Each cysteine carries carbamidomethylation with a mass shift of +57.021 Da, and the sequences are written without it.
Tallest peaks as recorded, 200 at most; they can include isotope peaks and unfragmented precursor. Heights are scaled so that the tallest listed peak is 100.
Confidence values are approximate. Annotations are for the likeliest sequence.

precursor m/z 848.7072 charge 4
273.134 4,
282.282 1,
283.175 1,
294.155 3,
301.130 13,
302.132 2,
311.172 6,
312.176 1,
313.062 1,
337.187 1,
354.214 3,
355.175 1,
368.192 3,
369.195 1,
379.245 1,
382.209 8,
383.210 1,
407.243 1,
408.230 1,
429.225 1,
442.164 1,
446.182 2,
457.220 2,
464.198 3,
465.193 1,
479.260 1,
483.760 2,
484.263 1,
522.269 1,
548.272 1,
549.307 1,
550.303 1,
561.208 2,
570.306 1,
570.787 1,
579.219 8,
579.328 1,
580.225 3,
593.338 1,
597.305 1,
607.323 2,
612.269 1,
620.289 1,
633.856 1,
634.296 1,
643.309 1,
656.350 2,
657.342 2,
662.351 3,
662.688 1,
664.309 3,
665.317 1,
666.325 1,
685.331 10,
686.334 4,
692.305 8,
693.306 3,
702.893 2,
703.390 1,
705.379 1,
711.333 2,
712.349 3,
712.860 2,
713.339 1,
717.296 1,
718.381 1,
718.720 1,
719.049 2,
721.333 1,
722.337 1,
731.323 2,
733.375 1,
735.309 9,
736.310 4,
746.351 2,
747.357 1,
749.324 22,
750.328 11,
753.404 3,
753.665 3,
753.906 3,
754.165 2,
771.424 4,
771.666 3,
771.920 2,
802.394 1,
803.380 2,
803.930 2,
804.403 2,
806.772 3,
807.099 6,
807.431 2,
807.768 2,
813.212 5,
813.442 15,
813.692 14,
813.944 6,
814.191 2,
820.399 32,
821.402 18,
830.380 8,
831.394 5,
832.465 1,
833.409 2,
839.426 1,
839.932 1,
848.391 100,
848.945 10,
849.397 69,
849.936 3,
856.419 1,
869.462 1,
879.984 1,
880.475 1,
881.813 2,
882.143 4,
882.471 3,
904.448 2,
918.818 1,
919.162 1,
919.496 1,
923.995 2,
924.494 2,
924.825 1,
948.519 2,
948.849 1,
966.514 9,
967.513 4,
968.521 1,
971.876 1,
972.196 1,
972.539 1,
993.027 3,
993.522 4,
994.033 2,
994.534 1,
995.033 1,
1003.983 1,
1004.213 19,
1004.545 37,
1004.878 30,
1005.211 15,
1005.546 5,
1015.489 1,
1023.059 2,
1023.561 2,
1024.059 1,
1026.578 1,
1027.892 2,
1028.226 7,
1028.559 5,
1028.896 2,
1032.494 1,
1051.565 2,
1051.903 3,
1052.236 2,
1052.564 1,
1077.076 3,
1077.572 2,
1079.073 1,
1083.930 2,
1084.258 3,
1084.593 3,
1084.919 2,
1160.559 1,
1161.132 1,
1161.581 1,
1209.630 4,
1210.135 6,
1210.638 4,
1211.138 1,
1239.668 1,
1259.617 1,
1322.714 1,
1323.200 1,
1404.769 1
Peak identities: 283.175 [a(4)] | 311.172 [b(4)] | 312.176 [b(4) isotope] | 337.187 [int PAAP] | 354.214 [a(5)] | 368.192 [int PAAQ] | 369.195 [int PAAQ isotope] | 382.209 [b(5)] | 383.210 [b(5) isotope] | 479.260 [b(6)] | 483.760 [y(11)++] | 484.263 [y(11)++ isotope] | 550.303 [b(7)] | 593.338 [int PAAQPK] | 656.350 [y(7)] | 662.351 [y(19)+++] | 662.688 [y(19)+++ isotope] | 702.893 [y(16)++] | 703.390 [y(16)++ isotope] | 718.381 [y(21)+++] | 718.720 [y(21)+++ isotope] | 719.049 [y(21)+++ 2nd isotope] | 806.772 [y(24)+++] | 820.399 [int PEK[+226.0776]PAA] | 821.402 [int PEK[+226.0776]PAA isotope] | 869.462 [y(10)] | 879.984 [y(17)++] | 881.813 [y(26)+++] | 882.143 [y(26)+++ isotope] | 882.471 [y(26)+++ 2nd isotope] | 924.494 [y(27)+++] | 924.825 [y(27)+++ isotope] | 966.514 [y(11)] | 967.513 [y(11) isotope] | 968.521 [y(11) 2nd isotope] | 971.876 [y(29)+++] | 993.027 [y(19)++] | 993.522 [y(19)++ isotope] | 1004.213 [y(30)+++] | 1004.545 [y(30)+++ isotope] | 1004.878 [y(30)+++ 2nd isotope] | 1005.211 [y(30)+++ 3rd isotope] | 1027.892 [y(31)+++] | 1028.226 [y(31)+++ isotope] | 1028.559 [y(31)+++ 2nd isotope] | 1028.896 [y(31)+++ 3rd isotope] | 1051.565 [y(32)+++] | 1051.903 [y(32)+++ isotope] | 1052.236 [y(32)+++ 2nd isotope] | 1052.564 [y(32)+++ 3rd isotope] | 1077.076 [y(21)++] | 1077.572 [y(21)++ isotope] | 1083.930 [y(33)+++] | 1084.258 [y(33)+++ isotope] | 1084.593 [y(33)+++ 2nd isotope] | 1084.919 [y(33)+++ 3rd isotope] | 1161.132 [y(23)++] | 1209.630 [y(24)++] | 1210.135 [y(24)++ isotope] | 1210.638 [y(24)++ 2nd isotope] | 1211.138 [y(24)++ 3rd isotope] | 1239.668 [b(14)] | 1404.769 [y(16)]
Match: AAPAAPAAQPKPPAPAPEK[+226.0776]PAAAKPAAAPAQAGGR - 0.30
Observed mass: 3390.800 Da

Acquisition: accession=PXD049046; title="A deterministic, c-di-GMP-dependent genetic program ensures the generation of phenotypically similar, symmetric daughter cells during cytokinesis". The analysed material came from Myxococcus xanthus. The peptides come from proteins digested with trypsin. Spectra from Orbitrap Exploris 480, fragmentation method HCD.